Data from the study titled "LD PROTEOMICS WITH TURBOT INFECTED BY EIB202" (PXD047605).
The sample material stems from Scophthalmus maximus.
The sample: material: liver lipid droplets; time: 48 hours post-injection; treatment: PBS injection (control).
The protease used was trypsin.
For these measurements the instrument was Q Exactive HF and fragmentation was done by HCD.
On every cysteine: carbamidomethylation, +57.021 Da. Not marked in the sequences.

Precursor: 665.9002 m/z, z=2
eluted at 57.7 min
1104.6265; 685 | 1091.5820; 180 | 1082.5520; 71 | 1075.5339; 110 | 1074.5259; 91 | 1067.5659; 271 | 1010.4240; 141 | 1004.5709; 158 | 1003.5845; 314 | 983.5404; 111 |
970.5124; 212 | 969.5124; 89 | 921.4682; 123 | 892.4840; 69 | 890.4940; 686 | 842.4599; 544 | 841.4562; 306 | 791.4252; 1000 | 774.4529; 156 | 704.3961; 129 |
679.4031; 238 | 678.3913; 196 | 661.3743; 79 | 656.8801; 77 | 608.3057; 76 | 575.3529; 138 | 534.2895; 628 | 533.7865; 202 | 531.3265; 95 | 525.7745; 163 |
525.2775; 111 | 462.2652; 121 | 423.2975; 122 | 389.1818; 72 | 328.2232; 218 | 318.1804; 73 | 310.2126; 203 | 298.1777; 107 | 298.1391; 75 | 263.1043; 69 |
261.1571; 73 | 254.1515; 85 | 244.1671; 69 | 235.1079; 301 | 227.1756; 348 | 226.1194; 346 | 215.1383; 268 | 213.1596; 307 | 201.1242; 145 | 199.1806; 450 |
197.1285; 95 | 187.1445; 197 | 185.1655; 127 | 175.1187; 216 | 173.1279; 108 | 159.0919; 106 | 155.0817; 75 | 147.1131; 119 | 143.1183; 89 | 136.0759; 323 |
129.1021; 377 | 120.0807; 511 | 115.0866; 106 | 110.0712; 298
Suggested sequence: ILTLVSEISVTR [0.99]
Error: -0.7 ppm
Explained intensity: 34%
Cleavages seen: 8 of 11
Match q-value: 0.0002
Order not shown by the fragments: S9-T11
Marked peaks: 175.1187 y1 +R, 462.2652 y4 +SVT, 575.3529 y5 +I, 704.3961 y6 +E, 791.4252 y7 +S, 890.4940 y8 +V, 1003.5845 y9 +L, 1104.6265 y10 +T, 227.1756 b2 +IL, 328.2232 b3 +T, 310.2126 b3-H2O, 423.2975 b4-H2O, 199.1806 a2